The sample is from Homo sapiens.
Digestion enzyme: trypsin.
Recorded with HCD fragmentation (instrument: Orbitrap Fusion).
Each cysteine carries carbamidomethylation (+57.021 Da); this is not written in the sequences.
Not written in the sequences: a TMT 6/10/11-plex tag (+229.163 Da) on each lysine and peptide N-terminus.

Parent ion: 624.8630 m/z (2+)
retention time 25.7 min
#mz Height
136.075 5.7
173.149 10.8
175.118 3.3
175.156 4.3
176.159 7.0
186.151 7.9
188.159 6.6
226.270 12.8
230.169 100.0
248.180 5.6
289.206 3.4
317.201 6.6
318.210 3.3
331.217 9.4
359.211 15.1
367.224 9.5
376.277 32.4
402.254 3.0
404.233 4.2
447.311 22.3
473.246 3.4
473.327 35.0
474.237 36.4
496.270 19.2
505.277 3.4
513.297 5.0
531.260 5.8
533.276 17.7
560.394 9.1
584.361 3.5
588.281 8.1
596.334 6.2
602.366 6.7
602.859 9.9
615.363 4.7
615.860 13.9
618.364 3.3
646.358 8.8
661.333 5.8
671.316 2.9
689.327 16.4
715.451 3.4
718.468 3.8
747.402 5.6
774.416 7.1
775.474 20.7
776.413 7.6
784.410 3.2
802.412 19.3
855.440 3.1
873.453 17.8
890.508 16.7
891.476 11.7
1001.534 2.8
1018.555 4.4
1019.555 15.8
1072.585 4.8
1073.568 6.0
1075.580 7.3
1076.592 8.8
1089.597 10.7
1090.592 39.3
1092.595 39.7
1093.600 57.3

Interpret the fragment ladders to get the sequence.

The precursor at m/z 624.8630, charge 2+, has a neutral mass of 1247.711 Da.

y-ion ladder, read starting at the C-terminus, from H2O plus a proton (19.018):
y1 376.277: +357.259 = K(+229.16)
y2 447.311: +71.034 = A
y3 560.394: +113.083 = L/I
y5 718.468: +158.074 = a mass that would fit A + S, or G + T
y7 890.508: +172.040 = a mass that would fit D + G
The whole peptide (MH+) lies 358.21 above the last y ion, matching E with the terminal +229.16

b series read N-terminus first; origin at a proton (1.007):
b1 359.211: +358.204 = E with the terminal +229.16
b2 474.237: +115.026 = D
b3 531.260: +57.023 = G
b4 588.281: +57.021 = G
b5 689.327: +101.046 = T
b6 802.412: +113.085 = L/I
b7 873.453: +71.041 = A
Between the last b ion and the whole peptide (MH+ - H2O): 357.26 = K(+229.16)

Matched to EDGGTLAK, 1247.713 Da calc. Caveat: nothing in these steps tells L from I.

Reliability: high
Ion assignments: 376.277 y1+; 447.311 y2+; 560.394 y3+; 718.468 y5+; 890.508 y7+; 359.211 b1+; 474.237 b2+; 531.260 b3+; 588.281 b4+; 689.327 b5+; 802.412 b6+; 873.453 b7+; 671.316 b5-H2O+; 855.440 b7-H2O+; 331.217 a1+; 661.333 a5+; 774.416 a6+; 615.860 precursor-H2O++; 230.169 intact tag